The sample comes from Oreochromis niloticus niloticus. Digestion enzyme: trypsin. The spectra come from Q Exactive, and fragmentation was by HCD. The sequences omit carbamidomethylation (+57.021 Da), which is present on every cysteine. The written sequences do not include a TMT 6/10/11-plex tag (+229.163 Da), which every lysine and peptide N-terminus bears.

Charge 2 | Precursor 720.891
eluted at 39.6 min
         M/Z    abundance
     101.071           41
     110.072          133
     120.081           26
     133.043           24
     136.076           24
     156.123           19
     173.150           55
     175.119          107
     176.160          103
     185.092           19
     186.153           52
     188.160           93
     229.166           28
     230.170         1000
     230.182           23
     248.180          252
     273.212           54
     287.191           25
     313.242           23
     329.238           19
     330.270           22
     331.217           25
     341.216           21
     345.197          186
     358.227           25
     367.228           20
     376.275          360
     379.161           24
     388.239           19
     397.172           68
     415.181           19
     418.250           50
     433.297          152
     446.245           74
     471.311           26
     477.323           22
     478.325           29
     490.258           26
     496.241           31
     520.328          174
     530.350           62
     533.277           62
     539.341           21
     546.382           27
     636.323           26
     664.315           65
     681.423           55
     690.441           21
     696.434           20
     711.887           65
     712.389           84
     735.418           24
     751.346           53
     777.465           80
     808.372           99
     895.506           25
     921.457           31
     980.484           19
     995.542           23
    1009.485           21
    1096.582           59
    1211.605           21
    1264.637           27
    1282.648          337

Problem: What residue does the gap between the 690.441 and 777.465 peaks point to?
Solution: The match is serine (S): gap 87.024, residue mass 87.032.

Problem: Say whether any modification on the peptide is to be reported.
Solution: Nope.

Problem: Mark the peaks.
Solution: 230.170 whole tag, 345.197 b1+, 376.275 y1+, 418.250 a2+, 433.297 y2+, 446.245 b2+, 520.328 y3+, 533.277 b3+, 636.323 a4+, 664.315 b4+, 690.441 y5+, 711.887 prec-H2O++, 712.389 prec-H2O++ isotope, 751.346 b5+, 777.465 y6+, 808.372 b6+, 921.457 b7+, 995.542 y8+, 1096.582 y9+

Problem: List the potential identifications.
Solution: {"DTSMSGISGK": "99%"}

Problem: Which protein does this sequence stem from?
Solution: Si:ch211-137a8.4 (si:ch211-137a8.4, A0A669CNF5), residues 344 to 353.

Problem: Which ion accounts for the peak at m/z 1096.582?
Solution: The signal at m/z 1096.582 is annotated y9+: the last 9 residues (TSMSGISGK), charge 1+.

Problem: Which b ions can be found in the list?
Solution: b1, b2, b3, b4, b5, b6 and b7.